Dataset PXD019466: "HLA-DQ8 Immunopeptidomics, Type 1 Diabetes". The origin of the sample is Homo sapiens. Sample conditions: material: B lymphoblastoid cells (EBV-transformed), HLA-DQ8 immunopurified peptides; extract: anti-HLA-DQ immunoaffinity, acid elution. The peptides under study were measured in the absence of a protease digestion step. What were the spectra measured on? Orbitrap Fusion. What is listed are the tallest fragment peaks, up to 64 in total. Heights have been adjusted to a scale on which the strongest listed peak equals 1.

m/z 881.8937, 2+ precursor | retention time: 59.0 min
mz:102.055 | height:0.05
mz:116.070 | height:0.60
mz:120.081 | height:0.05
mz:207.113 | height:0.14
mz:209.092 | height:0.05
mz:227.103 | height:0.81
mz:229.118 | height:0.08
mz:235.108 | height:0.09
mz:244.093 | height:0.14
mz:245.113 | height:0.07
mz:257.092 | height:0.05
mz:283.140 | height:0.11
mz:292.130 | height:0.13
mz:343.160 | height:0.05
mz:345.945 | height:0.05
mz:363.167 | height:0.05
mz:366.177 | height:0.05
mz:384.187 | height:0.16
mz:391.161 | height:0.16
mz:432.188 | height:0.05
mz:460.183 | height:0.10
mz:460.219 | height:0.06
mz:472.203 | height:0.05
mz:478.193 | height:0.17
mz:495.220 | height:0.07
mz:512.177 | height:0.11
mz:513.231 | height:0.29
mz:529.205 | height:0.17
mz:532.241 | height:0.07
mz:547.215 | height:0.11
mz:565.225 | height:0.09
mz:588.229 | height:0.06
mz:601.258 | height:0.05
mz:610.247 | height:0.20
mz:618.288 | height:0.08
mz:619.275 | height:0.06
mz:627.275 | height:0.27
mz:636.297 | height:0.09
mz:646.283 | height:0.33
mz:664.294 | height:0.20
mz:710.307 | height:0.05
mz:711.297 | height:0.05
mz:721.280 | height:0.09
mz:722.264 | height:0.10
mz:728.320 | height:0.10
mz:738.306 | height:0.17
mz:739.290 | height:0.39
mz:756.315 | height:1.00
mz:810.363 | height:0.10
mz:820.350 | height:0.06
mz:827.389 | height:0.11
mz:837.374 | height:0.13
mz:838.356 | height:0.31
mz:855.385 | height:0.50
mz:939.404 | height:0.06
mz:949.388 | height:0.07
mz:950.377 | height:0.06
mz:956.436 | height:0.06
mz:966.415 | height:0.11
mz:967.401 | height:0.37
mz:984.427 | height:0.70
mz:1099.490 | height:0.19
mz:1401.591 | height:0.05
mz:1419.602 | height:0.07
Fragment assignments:
y1	116.070
y2	245.113
y10	1099.490
b2	235.108
b3	292.130
b4	363.167
b5	478.193
b6	565.225
b7	664.294
b14	1419.602
y2-H2O	227.103
y9-H2O	984.427
b5-H2O	460.183
b6-H2O	547.215
b7-H2O	646.283
b14-H2O	1401.591
a2	207.113
a7	636.297
int(GAD)	244.093
int(PAN)	283.140
int(NEV)	343.160
int(PANT)	384.187
int(FGAD)	391.161
int(ENEV)	472.203
int(PANTE)	513.231
int(PANTEN)	627.275
imm E	102.055
imm F	120.081
Possible identities: {"SFGADSVPANTENEVEP": "firm"}
Molecular formula: C74H111N19O31
Calculated mass: 1761.7693 Da
Intensity explained: 51%
Bonds covered: 9 of 16
Organism: Homo sapiens
Precursor neutral mass: 1761.773 Da
Residues whose order the peaks leave open: S1-F2, P8-E14